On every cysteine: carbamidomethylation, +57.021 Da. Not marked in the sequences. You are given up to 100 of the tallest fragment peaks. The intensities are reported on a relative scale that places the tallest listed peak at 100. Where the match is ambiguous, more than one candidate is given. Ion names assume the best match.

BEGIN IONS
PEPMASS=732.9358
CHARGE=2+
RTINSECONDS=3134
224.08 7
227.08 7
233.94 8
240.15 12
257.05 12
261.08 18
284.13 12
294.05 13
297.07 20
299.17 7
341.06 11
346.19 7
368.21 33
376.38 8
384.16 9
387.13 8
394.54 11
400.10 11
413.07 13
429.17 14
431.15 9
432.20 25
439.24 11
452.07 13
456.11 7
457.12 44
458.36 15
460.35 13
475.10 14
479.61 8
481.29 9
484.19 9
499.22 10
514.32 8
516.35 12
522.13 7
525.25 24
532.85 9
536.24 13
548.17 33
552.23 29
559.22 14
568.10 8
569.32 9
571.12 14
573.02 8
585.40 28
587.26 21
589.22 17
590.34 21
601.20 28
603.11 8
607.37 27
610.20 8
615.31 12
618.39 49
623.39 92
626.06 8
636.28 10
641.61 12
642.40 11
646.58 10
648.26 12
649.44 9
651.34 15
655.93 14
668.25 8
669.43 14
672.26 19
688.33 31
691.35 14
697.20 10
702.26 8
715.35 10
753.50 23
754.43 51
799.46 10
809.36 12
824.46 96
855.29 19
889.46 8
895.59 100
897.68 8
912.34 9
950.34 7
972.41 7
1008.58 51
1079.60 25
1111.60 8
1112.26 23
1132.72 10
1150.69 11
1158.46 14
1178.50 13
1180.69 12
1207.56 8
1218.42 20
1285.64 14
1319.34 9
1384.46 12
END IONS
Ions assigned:
227.08,b3-NH3
297.07,b4-H2O
368.21,b5-H2O
429.17,a6
439.24,b6-H2O or y5-H2O
457.12,b6 or y5
552.23,b7-H2O
585.40,y6
623.39,b8-H2O
753.50,y8
809.36,b10
824.46,y9
895.59,y10
1008.58,y11
1079.60,y12
1150.69,y13
Call: TAAAAALAAPAKPAAAK
Probability correct: 0.99
Chemical formula: C65H113N19O19
Monoisotopic mass: 1463.8460 Da
Error: +7.5 ppm
Bonds covered: 8 of 16
Neutral mass: 1463.857 Da
Order taken from the database: T1-A4, K12-K17

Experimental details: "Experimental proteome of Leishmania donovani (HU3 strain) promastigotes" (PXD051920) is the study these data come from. The sample is from Leishmania donovani. Sample conditions: strain: HU3; material: promastigote cells; time: mid-logarithmic growth phase; medium: RPMI with 10% fetal bovine serum and hemin. Digestion enzyme: trypsin. The spectra were recorded on LTQ Orbitrap Velos. MS2 resolution: low (0.5 m/z tolerance).